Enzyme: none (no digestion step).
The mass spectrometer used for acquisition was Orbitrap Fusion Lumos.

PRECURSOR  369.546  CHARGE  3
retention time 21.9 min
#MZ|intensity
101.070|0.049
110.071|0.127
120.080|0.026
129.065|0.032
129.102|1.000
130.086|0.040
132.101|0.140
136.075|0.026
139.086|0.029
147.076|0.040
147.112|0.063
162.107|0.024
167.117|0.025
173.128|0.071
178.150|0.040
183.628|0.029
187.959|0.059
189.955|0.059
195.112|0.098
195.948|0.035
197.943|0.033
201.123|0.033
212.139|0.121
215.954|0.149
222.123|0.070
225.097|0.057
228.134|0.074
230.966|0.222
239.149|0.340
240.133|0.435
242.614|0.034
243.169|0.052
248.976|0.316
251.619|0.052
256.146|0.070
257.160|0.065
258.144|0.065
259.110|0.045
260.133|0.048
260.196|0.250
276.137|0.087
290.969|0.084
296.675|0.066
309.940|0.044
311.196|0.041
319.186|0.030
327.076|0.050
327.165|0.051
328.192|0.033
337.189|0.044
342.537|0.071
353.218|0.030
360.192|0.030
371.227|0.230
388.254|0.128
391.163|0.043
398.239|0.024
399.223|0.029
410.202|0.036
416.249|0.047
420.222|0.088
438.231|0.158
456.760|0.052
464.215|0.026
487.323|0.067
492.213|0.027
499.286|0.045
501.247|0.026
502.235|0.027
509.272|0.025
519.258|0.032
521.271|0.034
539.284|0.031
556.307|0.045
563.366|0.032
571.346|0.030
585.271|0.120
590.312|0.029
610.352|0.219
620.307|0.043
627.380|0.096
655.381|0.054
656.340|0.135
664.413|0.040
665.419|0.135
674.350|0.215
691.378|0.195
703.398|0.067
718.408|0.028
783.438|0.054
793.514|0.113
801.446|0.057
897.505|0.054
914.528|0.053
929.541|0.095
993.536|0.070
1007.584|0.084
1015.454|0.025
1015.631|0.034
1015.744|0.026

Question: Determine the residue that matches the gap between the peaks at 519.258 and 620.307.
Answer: The gap equals 101.049 and corresponds to threonine (T), which has a residue mass of 101.048.

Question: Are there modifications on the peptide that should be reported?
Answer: Yes, namely oxidation on M2.

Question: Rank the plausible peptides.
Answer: KM[+15.9949]KDTVQKL
ID confidence: 99%
Other candidates: none close

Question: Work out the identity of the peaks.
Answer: 101.070 (Q immonium) | 132.101 (y1) | 212.139 (b2-CH4SO) | 243.169 (y2-NH3) | 251.619 (b4-NH3++) | 259.110 (b2-NH3) | 260.133 (b4++) | 260.196 (y2) | 276.137 (b2) | 360.192 (b6++) | 371.227 (y3-NH3) | 388.254 (y3) | 416.249 (y7++) | 487.323 (y4) | 501.247 (b4-H2O) | 502.235 (b4-NH3) | 519.258 (b4) | 556.307 (b5-CH4SO) | 571.346 (y5-NH3) | 620.307 (b5) | 703.398 (y6) | 783.438 (b7-CH4SO) | 914.528 (y8-CH4SO)